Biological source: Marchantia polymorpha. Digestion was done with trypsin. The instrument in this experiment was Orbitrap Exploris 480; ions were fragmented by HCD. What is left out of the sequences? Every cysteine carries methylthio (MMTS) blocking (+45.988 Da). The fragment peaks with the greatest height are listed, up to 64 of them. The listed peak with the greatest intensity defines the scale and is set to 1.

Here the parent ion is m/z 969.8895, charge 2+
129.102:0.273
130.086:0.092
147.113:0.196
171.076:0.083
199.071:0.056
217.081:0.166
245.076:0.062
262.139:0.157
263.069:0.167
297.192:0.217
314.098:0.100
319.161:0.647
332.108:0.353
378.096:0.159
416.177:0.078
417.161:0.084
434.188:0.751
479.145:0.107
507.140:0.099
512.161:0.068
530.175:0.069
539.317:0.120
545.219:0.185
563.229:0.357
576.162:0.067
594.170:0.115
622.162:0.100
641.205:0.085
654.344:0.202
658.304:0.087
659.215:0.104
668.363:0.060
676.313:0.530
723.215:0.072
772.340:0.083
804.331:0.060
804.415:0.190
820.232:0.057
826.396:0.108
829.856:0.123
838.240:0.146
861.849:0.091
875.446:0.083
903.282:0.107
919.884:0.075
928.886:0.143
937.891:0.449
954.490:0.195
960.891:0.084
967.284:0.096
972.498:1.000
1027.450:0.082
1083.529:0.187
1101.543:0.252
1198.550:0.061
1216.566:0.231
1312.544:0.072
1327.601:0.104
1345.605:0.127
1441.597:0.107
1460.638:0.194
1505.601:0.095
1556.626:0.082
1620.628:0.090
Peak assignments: 129.102 is y1-H2O; 130.086 is y1-NH3; 147.113 is y1; 199.071 is b2-H2O; 217.081 is b2; 245.076 is internal-DE; 262.139 is y2; 263.069 is internal-DM(ox); 297.192 is internal-PAK; 314.098 is b3-H2O; 319.161 is y3; 332.108 is b3; 378.096 is internal-DDM(ox); 416.177 is y4-H2O; 417.161 is y4-NH3; 434.188 is y4; 479.145 is b4; 507.140 is internal-DM(ox)DE; 530.175 is b5-CH4SO; 539.317 is internal-PAKLE; 545.219 is y5-H2O; 563.229 is y5; 576.162 is b5-H2O; 594.170 is b5; 654.344 is internal-PAKLEN(deam); 658.304 is y6-H2O; 659.215 is b6-CH4SO; 676.313 is y6; 723.215 is b6; 804.415 is y7; 820.232 is b7-H2O; 829.856 is y15-CH4SO++; 838.240 is b7; 861.849 is y15++; 875.446 is y8; 903.282 is b8-CH4SO; 937.891 is p-CH4SO++; 954.490 is y9-H2O; 960.891 is p-H2O++; 967.284 is b8; 972.498 is y9; 1083.529 is y10-H2O; 1101.543 is y10; 1198.550 is y11-H2O; 1216.566 is y11; 1312.544 is b12-CH4SO; 1327.601 is y12-H2O; 1345.605 is y12; 1441.597 is b13-CH4SO; 1460.638 is y13; 1505.601 is b13; 1556.626 is b14-CH4SO; 1620.628 is b14
Sequence: TDDM(ox)DEDEPAKLEN(deam)GDK
Probability correct: 99%
Modifications: oxidation on M4 and deamidation on N14
Theoretical neutral mass: 1937.7684 Da
Precursor error: -2.0 ppm
Matched intensity: 91%
Cleavages seen: 15 of 16
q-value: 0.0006
Protein match: Nucleolar protein 56 (AXG93_2415s1090, A0A176VUP9)
Protein's organism: Marchantia polymorpha
Stretches of unproven order: T1-D2